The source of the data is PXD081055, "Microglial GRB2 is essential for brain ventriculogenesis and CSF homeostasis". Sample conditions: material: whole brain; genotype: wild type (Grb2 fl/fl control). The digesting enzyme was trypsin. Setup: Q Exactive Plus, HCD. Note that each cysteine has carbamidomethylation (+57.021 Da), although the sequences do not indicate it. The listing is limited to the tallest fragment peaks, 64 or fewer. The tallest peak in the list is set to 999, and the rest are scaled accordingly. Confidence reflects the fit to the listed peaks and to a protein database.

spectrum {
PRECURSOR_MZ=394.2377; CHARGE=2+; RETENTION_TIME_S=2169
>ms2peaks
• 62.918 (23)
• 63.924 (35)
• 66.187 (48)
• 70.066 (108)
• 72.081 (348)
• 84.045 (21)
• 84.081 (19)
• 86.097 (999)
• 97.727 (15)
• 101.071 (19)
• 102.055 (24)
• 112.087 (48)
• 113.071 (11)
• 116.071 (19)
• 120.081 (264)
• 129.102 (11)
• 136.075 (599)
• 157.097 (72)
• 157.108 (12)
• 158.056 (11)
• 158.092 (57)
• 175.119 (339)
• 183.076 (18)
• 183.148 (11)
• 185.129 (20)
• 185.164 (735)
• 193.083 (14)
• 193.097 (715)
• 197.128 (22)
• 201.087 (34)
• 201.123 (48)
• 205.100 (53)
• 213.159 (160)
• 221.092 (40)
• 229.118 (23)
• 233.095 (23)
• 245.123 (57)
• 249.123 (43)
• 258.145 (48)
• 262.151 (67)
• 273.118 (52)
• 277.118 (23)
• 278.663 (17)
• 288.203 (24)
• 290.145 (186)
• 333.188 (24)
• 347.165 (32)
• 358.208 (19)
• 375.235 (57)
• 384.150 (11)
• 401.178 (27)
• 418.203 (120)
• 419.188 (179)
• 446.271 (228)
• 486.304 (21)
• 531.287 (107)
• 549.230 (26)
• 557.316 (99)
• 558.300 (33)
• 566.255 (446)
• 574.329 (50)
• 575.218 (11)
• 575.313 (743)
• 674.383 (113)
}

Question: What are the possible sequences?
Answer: LVEAISR [99%]

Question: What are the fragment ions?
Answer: y1 (175.119); y2 (262.151); y3 (375.235); y4 (446.271); y5 (575.313); y6 (674.383); b2 (213.159); y1-H2O (157.108); y1-NH3 (158.092); y2-NH3 (245.123); y3-NH3 (358.208); a2 (185.164); int EA-H2O (183.076); int AI (185.129); int EA (201.087); int IS (201.123); int VE (229.118); imm. V (72.081); imm. E-H2O (84.045); imm. L/I (86.097); imm. E (102.055); imm. R-NH3 (112.087)

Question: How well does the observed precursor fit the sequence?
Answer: Taking 394.2373 as the calculated m/z, the error equals +1.1 ppm.

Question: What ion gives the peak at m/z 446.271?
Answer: m/z 446.271 corresponds to y4, i.e. the last 4 residues (AISR), charge 1+.